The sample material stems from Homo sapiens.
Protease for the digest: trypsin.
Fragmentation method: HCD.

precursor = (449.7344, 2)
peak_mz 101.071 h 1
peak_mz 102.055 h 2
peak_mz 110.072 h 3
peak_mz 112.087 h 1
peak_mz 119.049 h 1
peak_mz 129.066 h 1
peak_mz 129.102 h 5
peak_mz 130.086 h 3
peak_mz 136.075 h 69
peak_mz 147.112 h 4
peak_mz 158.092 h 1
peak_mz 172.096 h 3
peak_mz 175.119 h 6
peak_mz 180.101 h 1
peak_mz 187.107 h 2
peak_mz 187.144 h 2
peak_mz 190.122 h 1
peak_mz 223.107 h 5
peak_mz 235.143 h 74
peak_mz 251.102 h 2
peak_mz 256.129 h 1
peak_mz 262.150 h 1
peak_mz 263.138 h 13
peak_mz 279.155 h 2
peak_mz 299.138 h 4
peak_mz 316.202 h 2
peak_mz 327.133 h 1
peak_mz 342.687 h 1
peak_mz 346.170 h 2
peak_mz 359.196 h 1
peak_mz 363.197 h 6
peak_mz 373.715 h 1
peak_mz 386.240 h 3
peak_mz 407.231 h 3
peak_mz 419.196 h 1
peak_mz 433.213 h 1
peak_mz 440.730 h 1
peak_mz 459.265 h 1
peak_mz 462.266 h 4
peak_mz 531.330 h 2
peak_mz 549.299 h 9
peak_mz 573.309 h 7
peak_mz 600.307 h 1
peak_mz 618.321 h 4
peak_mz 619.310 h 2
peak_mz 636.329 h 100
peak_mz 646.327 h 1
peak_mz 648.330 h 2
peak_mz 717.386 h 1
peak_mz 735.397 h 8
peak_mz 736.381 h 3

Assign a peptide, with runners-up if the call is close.
YVSSVTSR
How sure: 99%

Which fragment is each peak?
{"175.12": "y1", "262.15": "y2", "363.20": "y3", "462.27": "y4", "549.30": "y5", "636.33": "y6", "735.40": "y7", "263.14": "b2", "158.09": "y1-NH3", "346.17": "y3-NH3", "618.32": "y6-H2O", "717.39": "y7-H2O", "359.20": "y7-H2O^2+", "419.20": "b4-H2O", "619.31": "b6-H2O", "235.14": "a2", "440.73": "prec-H2O^2+", "187.11": "internal VS", "112.09": "imm(R-NH3)", "136.08": "imm(Y)"}

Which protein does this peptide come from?
Microtubule-associated protein tau (MAPT, P10636), residues 441 to 448.

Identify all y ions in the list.
y1, y2, y3, y4, y5, y6 and y7.

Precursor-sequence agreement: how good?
-1.5 ppm, based on a calculated m/z of 449.7351.